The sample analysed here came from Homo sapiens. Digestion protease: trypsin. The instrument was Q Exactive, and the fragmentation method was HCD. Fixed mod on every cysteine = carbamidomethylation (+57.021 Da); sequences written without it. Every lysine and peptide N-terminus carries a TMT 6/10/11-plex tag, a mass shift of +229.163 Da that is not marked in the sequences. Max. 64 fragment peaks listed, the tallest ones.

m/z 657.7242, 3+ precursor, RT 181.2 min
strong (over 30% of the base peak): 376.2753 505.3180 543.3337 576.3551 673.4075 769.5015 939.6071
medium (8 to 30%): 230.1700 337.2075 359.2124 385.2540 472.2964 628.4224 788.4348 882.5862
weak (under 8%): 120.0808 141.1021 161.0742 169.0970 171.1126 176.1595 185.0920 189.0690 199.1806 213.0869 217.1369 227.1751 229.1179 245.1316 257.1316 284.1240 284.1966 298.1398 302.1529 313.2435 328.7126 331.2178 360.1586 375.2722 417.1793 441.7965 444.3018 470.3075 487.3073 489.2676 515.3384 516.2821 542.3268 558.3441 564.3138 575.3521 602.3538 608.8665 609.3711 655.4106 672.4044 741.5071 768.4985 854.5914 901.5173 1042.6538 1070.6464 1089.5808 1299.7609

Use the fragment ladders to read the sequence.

Precursor at m/z 657.7242 and 3+, hence neutral mass 1970.151 Da.

y series from the C-terminal end, starting value H2O + H+ (19.018):
y1 376.2753: +357.2575 = K(+229.16)
y2 505.3180: +129.0427 = E
y3 576.3551: +71.0371 = A
y4 673.4075: +97.0524 = P
y5 788.4348: +115.0273 = D
y6 901.5173: +113.0825 = L/I
y8 1089.5808: +188.0635 = possibly G + M, or S + T (order not shown)
Between the last y ion and the whole peptide (MH+): 881.58 = an unassigned stretch

b ions: N-terminus first, starting mass one proton (1.007):
b1 359.2124: +358.2051 = E with the terminal +229.16
b2 472.2964: +113.0840 = L/I
b3 543.3337: +71.0373 = A
b5 769.5015: +226.1678 = possibly L/I + L/I
b6 882.5862: +113.0847 = L/I
b7 939.6071: +57.0209 = G
b8 1070.6464: +131.0393 = M

These singly charged ions give only part of the sequence: ELA<gap 226.1678>LGMLDPAEK. Each L may be isoleucine.

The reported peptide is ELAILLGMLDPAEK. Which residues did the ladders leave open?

The gap of 226.1678 is IL, calculated 226.168.
Whole peptide: calculated 1970.153 Da, measured 1970.151.

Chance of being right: 0.99
Fragment ions: 376.2753 [y1], 505.3180 [y2], 576.3551 [y3], 673.4075 [y4], 337.2075 [y4(2+)], 788.4348 [y5], 901.5173 [y6], 1089.5808 [y8], 359.2124 [b1], 472.2964 [b2], 543.3337 [b3], 769.5015 [b5], 882.5862 [b6], 939.6071 [b7], 1070.6464 [b8], 487.3073 [y2-H2O], 558.3441 [y3-H2O], 331.2178 [a1], 444.3018 [a2], 515.3384 [a3], 741.5071 [a5], 854.5914 [a6], 1042.6538 [a8], 141.1021 [int. PA-CO], 161.0742 [int. GM-CO], 169.0970 [int. PA], 171.1126 [int. LG], 185.0920 [int. DP-CO], 189.0690 [int. GM], 199.1806 [int. IL-CO], 213.0869 [int. DP], 217.1369 [int. ML-CO], 227.1751 [int. IL], 229.1179 [int. LD], 245.1316 [int. ML], 284.1240 [int. DPA], 284.1966 [int. LLG], 298.1398 [int. PAE], 302.1529 [int. LGM], 360.1586 [int. MLD], 417.1793 [int. GMLD], 230.1700 [intact tag]